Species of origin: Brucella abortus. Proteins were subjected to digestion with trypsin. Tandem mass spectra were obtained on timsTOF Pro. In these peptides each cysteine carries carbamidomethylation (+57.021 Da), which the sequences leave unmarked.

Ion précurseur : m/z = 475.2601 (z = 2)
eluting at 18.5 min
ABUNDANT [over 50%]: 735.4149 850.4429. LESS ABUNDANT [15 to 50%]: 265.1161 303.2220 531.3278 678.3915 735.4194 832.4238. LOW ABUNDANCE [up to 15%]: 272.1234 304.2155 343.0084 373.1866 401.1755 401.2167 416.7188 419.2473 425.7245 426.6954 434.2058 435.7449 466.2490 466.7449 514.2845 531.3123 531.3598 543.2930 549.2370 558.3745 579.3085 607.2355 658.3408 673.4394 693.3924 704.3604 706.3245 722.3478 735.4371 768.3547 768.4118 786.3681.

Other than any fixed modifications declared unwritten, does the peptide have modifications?
No modifications to list.

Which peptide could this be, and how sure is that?
VDGFLDKR
Match probability: 0.99

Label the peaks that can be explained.
y7 850.4429, y6 735.4149, y5 678.3915, y4 531.3278, y7-H2O 832.4238, precursor-H2O++ 466.2490, precursor-NH3++ 466.7449, y3-NH3 401.2167, y7++ 425.7245, y7-H2O++ 416.7188, b3 272.1234

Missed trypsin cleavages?
1, namely after K7.

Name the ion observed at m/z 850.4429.
Identity of m/z 850.4429: y7 - the last 7 residues (DGFLDKR), charge 1+.

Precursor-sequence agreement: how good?
The deviation from the calculated m/z of 475.2587 is +2.9 ppm.